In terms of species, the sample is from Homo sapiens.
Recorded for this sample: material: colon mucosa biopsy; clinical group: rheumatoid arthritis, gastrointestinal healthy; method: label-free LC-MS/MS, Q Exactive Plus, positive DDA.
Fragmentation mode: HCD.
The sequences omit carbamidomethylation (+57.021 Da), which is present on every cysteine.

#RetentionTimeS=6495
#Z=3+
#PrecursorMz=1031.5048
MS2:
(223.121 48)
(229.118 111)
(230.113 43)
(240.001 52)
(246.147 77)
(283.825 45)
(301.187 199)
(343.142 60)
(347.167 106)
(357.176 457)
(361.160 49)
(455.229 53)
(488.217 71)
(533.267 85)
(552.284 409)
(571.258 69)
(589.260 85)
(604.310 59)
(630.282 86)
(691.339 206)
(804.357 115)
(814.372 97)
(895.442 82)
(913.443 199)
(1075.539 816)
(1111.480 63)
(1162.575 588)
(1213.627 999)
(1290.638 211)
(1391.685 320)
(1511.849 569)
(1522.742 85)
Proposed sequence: LLLWFPGARCDIQMTQSPSSLSASVGDR
Estimated probability: 90%
Modified residues: only the fixed ones | Mass error: -9.5 ppm | Explained intensity: 46% | Cleavages seen: 9 of 27 | Source protein: Immunoglobulin kappa variable 1-17 (IGKV1-17, P01599) | Residues: 13-40 | Taxon: Homo sapiens | Order taken from the database: L1-Q13, P18-L21, S24-V25, G26-R28
Annotation: 1075.539 -> y11 | 1162.575 -> y12 | 357.176 -> int DIQ | 1391.685 -> y14 | 1290.638 -> y13 | 691.339 -> y7 | 347.167 -> y3 | 533.267 -> y5 | 1522.742 -> y15 | 488.217 -> int DIQM | 604.310 -> y6